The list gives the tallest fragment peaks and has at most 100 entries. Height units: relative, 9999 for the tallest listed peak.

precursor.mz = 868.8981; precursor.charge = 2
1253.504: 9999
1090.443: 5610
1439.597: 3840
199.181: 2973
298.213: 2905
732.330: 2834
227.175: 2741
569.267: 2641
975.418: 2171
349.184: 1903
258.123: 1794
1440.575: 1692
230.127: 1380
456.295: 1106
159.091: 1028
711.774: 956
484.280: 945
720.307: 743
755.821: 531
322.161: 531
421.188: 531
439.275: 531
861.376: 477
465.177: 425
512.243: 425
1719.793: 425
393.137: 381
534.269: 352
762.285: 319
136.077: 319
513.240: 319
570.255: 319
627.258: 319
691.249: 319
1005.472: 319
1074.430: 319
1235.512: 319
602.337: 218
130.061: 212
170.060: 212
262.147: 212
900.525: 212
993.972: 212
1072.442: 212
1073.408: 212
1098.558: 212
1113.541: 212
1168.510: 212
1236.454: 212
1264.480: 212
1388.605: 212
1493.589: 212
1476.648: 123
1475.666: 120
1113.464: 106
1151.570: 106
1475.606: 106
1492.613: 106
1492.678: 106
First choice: LIAWYDNEYGYSSR (prob. 99%)
Theoretical neutral mass: 1735.7842 Da; Error: -1.5 ppm; Share of listed intensity explained: 84%; Bond coverage: 11 of 13; Precursor neutral mass: 1735.782 Da
Ions assigned:
- y2, 262.147
- y3, 349.184
- y4, 512.243
- y5, 569.267
- y6, 732.330
- y7, 861.376
- y8, 975.418
- y9, 1090.443
- y10, 1253.504
- y10++, 627.258
- y11, 1439.597
- y11++, 720.307
- y12++, 755.821
- b2, 227.175
- b3, 298.213
- b8, 1005.472
- b9, 1168.510
- b11, 1388.605
- b12, 1475.666
- y9-H2O, 1072.442
- y9-NH3, 1073.408
- y10-H2O, 1235.512
- y11-NH3++, 711.774
- y12-H2O, 1492.613
- y12-NH3, 1493.589
- a2, 199.181
- internal AW-CO, 230.127
- internal AW, 258.123
- internal AWY, 421.188
- internal WYD, 465.177
- internal IAWY, 534.269
- immonium Y, 136.077
- immonium W, 159.091

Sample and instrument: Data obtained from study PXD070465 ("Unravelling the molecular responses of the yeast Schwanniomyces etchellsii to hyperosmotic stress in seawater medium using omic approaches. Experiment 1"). Sample details: organism: Schwanniomyces etchellsii; strain: CECT 11406; material: yeast cells. The peptides result from digestion with trypsin. The instrument in this experiment was TripleTOF 6600+.